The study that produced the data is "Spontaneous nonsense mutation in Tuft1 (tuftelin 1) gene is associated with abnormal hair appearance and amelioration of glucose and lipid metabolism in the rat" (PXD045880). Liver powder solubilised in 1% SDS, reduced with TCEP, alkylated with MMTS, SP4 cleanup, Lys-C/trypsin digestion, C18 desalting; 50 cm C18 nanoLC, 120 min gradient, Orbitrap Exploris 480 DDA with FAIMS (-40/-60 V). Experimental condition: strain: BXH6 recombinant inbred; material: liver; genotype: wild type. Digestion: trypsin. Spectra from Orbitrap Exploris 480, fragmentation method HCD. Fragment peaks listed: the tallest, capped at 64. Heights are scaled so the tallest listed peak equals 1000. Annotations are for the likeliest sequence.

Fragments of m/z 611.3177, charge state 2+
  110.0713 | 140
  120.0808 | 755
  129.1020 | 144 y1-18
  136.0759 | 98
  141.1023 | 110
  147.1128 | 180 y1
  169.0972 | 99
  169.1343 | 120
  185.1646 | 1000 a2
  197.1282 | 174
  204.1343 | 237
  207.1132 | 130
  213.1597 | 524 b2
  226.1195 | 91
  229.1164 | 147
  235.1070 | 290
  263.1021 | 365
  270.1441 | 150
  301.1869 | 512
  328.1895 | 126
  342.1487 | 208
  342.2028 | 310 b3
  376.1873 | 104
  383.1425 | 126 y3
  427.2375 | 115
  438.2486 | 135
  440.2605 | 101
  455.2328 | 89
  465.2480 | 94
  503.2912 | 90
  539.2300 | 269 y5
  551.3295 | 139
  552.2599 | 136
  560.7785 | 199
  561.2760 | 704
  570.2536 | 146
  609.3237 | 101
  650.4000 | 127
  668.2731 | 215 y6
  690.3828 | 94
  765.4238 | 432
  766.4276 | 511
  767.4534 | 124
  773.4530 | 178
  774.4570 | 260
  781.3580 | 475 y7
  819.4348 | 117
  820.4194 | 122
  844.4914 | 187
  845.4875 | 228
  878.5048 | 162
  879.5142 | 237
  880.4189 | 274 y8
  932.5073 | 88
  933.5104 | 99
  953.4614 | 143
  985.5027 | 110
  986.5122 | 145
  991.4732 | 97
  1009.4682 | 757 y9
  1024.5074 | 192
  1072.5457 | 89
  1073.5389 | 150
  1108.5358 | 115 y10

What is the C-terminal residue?
Lysine, symbol K.

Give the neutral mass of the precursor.
That works out to 1220.621 Da: (m/z − 1.00728) × 2.

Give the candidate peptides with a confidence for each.
1) LVEVLEGVC(mmts)SK | 0.99